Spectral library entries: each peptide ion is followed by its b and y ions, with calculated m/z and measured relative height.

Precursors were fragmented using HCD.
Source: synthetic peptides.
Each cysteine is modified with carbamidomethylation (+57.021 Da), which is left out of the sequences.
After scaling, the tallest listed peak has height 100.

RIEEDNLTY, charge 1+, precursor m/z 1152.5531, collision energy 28
270.1924; 4 (b2)
399.2350; 10 (b3)
528.2776; 11 (b4)
643.3046; 100 (b5)
757.3475; 8 (b6)
870.4316; 7 (b7)

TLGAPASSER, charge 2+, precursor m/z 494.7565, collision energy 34
175.1190; 9 (y1)
215.1390; 26 (b2)
272.1605; 38 (b3)
323.6614; 17 (y6(2+))
343.1976; 3 (b4)
359.1799; 1 (y7(2+))
391.1936; 1 (y3)
478.2256; 6 (y4)
549.2627; 9 (y5)
646.3155; 82 (y6)
717.3526; 6 (y7)
774.3741; 100 (y8)
887.4581; 2 (y9)

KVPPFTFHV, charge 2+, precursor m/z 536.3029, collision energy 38
118.0863; 66 (y1)
228.1707; 17 (b2)
255.1452; 100 (y2)
374.1949; 50 (y6(2+))
402.2136; 28 (y3)
422.7213; 60 (y7(2+))
503.2613; 23 (y4)
650.3297; 34 (y5)
747.3824; 79 (y6)
844.4352; 64 (y7)

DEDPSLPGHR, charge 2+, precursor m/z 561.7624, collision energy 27
175.1190; 5 (y1)
245.0768; 29 (b2)
290.1717; 1 (y5(2+))
312.1779; 1 (y2)
333.6877; 1 (y6(2+))
360.1038; 27 (b3)
369.1993; 4 (y3)
382.2141; 100 (y7(2+))
439.7276; 26 (y8(2+))
457.1565; 3 (b4)
466.2521; 98 (y4)
504.2489; 4 (y9(2+))
544.1885; 5 (b5)
579.3362; 10 (y5)
657.2726; 10 (b6)
666.3682; 17 (y6)
754.3254; 1 (b7)
763.4210; 72 (y7)
878.4479; 19 (y8)
948.4058; 1 (b9)

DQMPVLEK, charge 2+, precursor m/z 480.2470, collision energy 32
147.1128; 31 (y1)
244.0928; 100 (b2)
276.1554; 21 (y2)
293.1840; 7 (y5(2+))
358.7042; 2 (y6(2+))
375.1333; 4 (b3)
389.2395; 44 (y3)
488.3079; 8 (y4)
585.3607; 94 (y5)
716.4011; 50 (y6)

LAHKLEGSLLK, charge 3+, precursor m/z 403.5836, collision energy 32
147.1128; 77 (y1)
185.1284; 21 (b2)
187.1441; 2 (y3(2+))
260.1969; 31 (y2)
282.1868; 2 (b5(2+))
322.1874; 17 (b3)
346.7081; 2 (b6(2+))
373.2809; 7 (y3)
418.7349; 12 (b8(2+))
444.2816; 15 (y8(2+))
450.2823; 14 (b4)
460.3130; 7 (y4)
475.2769; 11 (b9(2+))
512.8111; 100 (y9(2+))
517.3344; 23 (y5)
548.3297; 67 (y10(2+))
563.3664; 3 (b5)
646.3770; 22 (y6)
692.4090; 5 (b6)
749.4304; 4 (b7)
759.4611; 47 (y7)
836.4625; 17 (b8)
887.5560; 44 (y8)
949.5466; 12 (b9)

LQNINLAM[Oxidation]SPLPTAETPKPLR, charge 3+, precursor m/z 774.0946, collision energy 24
175.1190; 2 (y1)
242.1499; 42 (b2)
305.7054; 1 (y5(2+))
356.1928; 44 (b3)
356.2292; 2 (y6(2+))
385.2558; 6 (y3)
420.7505; 1 (y7(2+))
456.2691; 2 (y8(2+))
469.2769; 24 (b4)
506.7929; 1 (y9(2+))
513.3508; 1 (y4)
555.3193; 29 (y10(2+))
583.3198; 12 (b5)
610.4035; 8 (y5)
611.8613; 1 (y11(2+))
660.3877; 28 (y12(2+))
696.4039; 19 (b6)
703.9037; 34 (y13(2+))
711.4512; 5 (y6)
767.4410; 6 (b7)
777.4214; 48 (y14(2+))
812.9400; 100 (y15(2+))
840.4938; 3 (y7)
869.4820; 31 (y16(2+))
911.5309; 2 (y8)
914.4764; 4 (b8)
926.5035; 76 (y17(2+))
983.0455; 16 (y18(2+))
1001.5084; 3 (b9)
1012.5786; 2 (y9)
1040.0670; 35 (y19(2+))
1104.0963; 1 (y20(2+))
1109.6313; 18 (y10)
1211.6453; 3 (b11)
1222.7155; 1 (y11)
1319.7682; 5 (y12)
1406.8002; 2 (y13)
1553.8356; 1 (y14)
1624.8727; 1 (y15)

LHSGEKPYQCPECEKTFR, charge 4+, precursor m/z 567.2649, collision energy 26
175.1190; 5 (y1)
251.1503; 42 (b2)
338.1823; 2 (b3)
420.7053; 5 (y6(2+))
423.2350; 3 (y3)
533.7529; 7 (y8(2+))
538.9062; 7 (y12(3+))
613.7682; 3 (y9(2+))
643.6259; 4 (y15(3+))
672.6365; 100 (y16(3+))
677.7975; 3 (y10(2+))
713.8246; 5 (b12(2+))
718.3228; 5 (y17(3+))
807.8556; 14 (y12(2+))